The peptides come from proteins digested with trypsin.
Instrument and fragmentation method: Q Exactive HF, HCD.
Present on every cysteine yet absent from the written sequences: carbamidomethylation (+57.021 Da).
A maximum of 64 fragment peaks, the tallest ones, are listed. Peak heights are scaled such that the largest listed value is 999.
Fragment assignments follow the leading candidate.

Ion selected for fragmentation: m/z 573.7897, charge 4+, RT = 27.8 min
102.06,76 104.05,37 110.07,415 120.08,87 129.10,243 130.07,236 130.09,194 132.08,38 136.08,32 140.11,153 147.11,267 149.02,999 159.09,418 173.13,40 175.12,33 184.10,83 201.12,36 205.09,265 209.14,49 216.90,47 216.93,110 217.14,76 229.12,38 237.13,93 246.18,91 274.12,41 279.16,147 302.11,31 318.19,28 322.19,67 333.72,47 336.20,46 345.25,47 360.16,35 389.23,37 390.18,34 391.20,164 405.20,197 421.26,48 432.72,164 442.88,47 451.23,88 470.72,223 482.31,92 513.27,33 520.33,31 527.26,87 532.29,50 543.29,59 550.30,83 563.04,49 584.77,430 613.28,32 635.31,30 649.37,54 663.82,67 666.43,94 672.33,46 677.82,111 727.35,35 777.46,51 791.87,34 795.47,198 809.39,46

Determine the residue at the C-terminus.
Lysine, i.e. K.

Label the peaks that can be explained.
m/z 102.06: imm. E
m/z 104.05: imm. M
m/z 110.07: imm. H
m/z 129.10: y1-H2O
m/z 130.09: y1-NH3
m/z 147.11: y1
m/z 159.09: imm. W
m/z 173.13: y3++
m/z 246.18: y2
m/z 336.20: internal HVV
m/z 345.25: y3
m/z 360.16: internal MID
m/z 390.18: b9+++
m/z 405.20: b6++
m/z 470.72: b7++
m/z 482.31: y4
m/z 527.26: b8++
m/z 543.29: b4
m/z 584.77: b9++
m/z 672.33: b5
m/z 677.82: b10++
m/z 727.35: b11++
m/z 791.87: b12++
m/z 809.39: b6

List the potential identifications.
  RKEEEHMIDWVEK(succ)HVVK (secure, 99%)

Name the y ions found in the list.
y1, y2, y3 and y4.